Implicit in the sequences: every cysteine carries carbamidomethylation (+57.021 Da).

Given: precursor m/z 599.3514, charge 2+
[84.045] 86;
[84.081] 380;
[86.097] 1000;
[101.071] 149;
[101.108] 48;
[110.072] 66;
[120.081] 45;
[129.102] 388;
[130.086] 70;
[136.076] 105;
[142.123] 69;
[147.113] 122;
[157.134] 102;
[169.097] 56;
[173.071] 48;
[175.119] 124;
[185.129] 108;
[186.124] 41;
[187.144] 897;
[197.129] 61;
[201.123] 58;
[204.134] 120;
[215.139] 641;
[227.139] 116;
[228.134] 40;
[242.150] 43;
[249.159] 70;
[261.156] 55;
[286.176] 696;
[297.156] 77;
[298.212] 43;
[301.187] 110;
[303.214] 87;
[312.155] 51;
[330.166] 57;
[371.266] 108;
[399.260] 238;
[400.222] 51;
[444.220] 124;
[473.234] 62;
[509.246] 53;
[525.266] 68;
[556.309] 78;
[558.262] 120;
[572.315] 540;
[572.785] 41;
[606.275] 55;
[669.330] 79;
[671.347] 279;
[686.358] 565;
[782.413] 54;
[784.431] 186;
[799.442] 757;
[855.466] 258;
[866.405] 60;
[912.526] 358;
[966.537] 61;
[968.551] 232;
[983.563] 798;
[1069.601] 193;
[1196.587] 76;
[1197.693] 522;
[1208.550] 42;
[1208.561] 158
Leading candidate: unassigned

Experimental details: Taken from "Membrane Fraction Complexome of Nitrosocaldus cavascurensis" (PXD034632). Biological source: Candidatus Nitrosocaldus cavascurensis. Sample details: material: cell membrane fraction; medium: freshwater medium with 1 mM ammonium chloride and 1 mM pyruvate; setting: bioreactor batch culture at 68 °C, pH 7.0; extract: n-dodecyl-beta-D-maltoside solubilized membrane proteins, blue-native PAGE gel bands. Protein cleavage by trypsin. Data were collected on Q Exactive HF. The peak lists were processed by MaxQuant, which moves fragments of known charge to their 1+ m/z.